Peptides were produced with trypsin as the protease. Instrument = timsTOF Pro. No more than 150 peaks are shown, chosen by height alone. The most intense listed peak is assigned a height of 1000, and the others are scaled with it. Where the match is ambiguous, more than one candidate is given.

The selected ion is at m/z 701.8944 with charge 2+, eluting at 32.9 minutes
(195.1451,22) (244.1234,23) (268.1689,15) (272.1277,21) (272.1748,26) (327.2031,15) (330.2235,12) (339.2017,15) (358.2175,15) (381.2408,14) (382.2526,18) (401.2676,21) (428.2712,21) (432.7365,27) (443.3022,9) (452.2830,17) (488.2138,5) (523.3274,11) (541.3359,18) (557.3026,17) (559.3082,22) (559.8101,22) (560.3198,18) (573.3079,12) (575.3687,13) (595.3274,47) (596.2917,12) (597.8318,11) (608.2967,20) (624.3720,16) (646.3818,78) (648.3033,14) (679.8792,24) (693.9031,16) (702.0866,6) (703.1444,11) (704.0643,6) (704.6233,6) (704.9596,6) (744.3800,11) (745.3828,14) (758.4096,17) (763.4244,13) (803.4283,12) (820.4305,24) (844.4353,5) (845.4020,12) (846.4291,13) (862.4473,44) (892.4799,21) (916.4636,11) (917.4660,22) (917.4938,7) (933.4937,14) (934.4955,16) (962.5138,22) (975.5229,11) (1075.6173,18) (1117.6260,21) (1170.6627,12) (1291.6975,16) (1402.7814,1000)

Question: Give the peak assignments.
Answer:
m/z 1402.78: p
m/z 646.38: y(5)
m/z 862.45: y(7)
m/z 272.17: y(2)
m/z 559.81: y(10)++ isotope
m/z 559.31: y(10)++
m/z 428.27: y(3)
m/z 1117.63: y(10)
m/z 541.34: b(6)
m/z 452.28: b(5)-H2O
m/z 557.30: b(11)-H2O++
m/z 934.50: y(8) isotope
m/z 624.37: b(7)-H2O
m/z 268.17: b(3)-H2O
m/z 339.20: b(4)-H2O
m/z 933.49: y(8)
m/z 1170.66: y(11)-H2O
m/z 744.38: y(6)-NH3
m/z 523.33: b(6)-H2O
m/z 916.46: y(8)-NH3
m/z 975.52: b(10)
m/z 844.44: y(7)-H2O

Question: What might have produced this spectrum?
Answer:
* ITAALATDAFRPR: 99%

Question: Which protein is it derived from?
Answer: Uronate isomerase (uxaC, B8H5V4), residues 143 to 155.

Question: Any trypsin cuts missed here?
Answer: The peptide contains none.

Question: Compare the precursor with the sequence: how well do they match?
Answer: The deviation from the calculated m/z of 701.8937 is +1.0 ppm.